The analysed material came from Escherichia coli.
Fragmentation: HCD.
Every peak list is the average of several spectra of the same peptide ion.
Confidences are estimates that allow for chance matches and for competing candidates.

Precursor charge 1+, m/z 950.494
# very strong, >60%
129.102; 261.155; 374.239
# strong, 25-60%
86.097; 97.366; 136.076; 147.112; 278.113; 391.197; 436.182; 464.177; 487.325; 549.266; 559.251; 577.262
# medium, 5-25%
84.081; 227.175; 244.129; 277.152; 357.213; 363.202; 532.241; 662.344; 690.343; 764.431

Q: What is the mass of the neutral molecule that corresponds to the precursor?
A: 949.487 Da; that is (m/z − 1.00728) times 1.

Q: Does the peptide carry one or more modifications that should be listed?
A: Negative.

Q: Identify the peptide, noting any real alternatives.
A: GEGGYLLNK (near certain)

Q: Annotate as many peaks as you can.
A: y1 +K (147.112), y2 +N (261.155), y3 +L (374.239), y4 +L (487.325), y7 +GGY (764.431), b5 (464.177), b6 +L (577.262), b7 +L (690.343), y1-H2O (129.102), b6-H2O (559.251), a5 (436.182), a6 (549.266), a7 (662.344), int. LL (227.175), int. YL (277.152), int. GGY (278.113), int. GGYL (391.197), imm K-NH3 (84.081), imm L/I (86.097), imm Y (136.076)

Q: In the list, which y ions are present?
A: y1, y2, y3, y4 and y7.